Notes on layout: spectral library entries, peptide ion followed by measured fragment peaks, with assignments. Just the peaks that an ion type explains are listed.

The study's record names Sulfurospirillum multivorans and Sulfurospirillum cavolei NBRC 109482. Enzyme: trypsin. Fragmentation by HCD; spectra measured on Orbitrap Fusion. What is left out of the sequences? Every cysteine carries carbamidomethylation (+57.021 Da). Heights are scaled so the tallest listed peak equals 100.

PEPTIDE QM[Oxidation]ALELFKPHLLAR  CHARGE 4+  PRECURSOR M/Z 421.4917
120.081	9	imm F
157.134	28	internal AL-CO
175.119	13	y1
185.129	13	internal AL
215.139	11	internal LE-CO
235.119	13	internal PH
243.134	12	internal LE
246.156	17	y2
258.091	5	b2-H2O
259.075	17	b2-NH3
276.171	15	internal FK
305.195	14	y5++
329.128	11	b3-H2O
330.112	18	b3-NH3
347.138	4	b3
353.722	31	y6++
359.240	41	y3
417.769	16	y7++
442.212	12	b4-H2O
472.325	26	y4
491.304	12	y8++
547.846	13	y9++
571.255	12	b5-H2O
597.312	5	b10-H2O++
603.362	10	y10-H2O++
609.384	13	y5
612.367	18	y10++
706.437	100	y6
834.532	8	y7
981.601	4	y8
Reliability: confident, 99%

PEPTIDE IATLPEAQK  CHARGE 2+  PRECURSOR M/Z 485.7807
129.102	3	y1-H2O
147.113	4	y1
157.134	33	a2
173.092	4	internal AT
185.129	31	b2
187.144	12	internal TL-CO
197.128	4	internal TL-H2O
215.139	4	internal TL
227.103	5	internal PE
257.161	3	y2-H2O
258.145	4	y2-NH3
268.165	18	b3-H2O
275.171	6	y2
286.176	15	b3
286.655	9	y5++
298.140	8	internal PEA
346.208	14	y3
381.250	3	b4-H2O
420.235	7	y8-H2O++
426.198	12	internal PEAQ
475.251	3	y4
476.777	2	prec-H2O++
554.293	4	y5-H2O
555.277	3	y5-NH3
572.304	100	y5
685.389	13	y6
786.436	40	y7
839.463	6	y8-H2O
857.474	24	y8
Reliability: confident, 99%

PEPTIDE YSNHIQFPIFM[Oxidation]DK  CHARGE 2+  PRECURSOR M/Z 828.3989
110.071	46	imm H
120.081	27	imm F
129.102	50	y1-H2O
130.086	19	y1-NH3
136.076	56	imm Y
147.113	47	y1
252.109	19	internal NH
262.140	47	y2
345.177	28	y3-CH4SO
409.175	38	y3
474.210	85	a4
492.246	41	y4-CH4SO
502.205	90	b4
556.244	51	y4
587.294	51	a5
615.289	75	b5
646.329	28	y10++
702.383	58	y6-CH4SO
743.348	54	b6
766.381	78	y6
796.400	100	prec-CH4SO++
819.889	18	prec-NH3++
849.452	34	y7-CH4SO
890.416	63	b7
913.450	39	y7
977.511	26	y8-CH4SO
1024.482	31	y8-NH3
1041.508	31	y8
1090.594	28	y9-CH4SO
1100.553	20	b9
1154.593	25	y9
Reliability: confident, 99%

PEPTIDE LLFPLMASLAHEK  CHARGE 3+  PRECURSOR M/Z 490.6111
110.071	18	imm H
120.081	91	imm F
129.102	24	y1-H2O
130.086	7	y1-NH3
147.113	12	y1
183.149	53	internal PL-CO
199.180	100	a2
211.144	45	internal PL
217.133	18	internal FP-CO
227.175	50	b2
245.128	18	internal FP
258.145	7	y2-H2O
267.109	7	internal HE
276.155	9	y2
342.184	13	internal PLM
358.212	15	internal LFP
366.199	7	y10+++
413.213	24	y3
484.251	18	y4
548.795	51	y10++
597.336	11	y5
622.330	17	y11++
684.368	33	y6
755.406	55	y7
886.446	68	y8
999.530	36	y9
1096.583	12	y10
Reliability: confident, 99%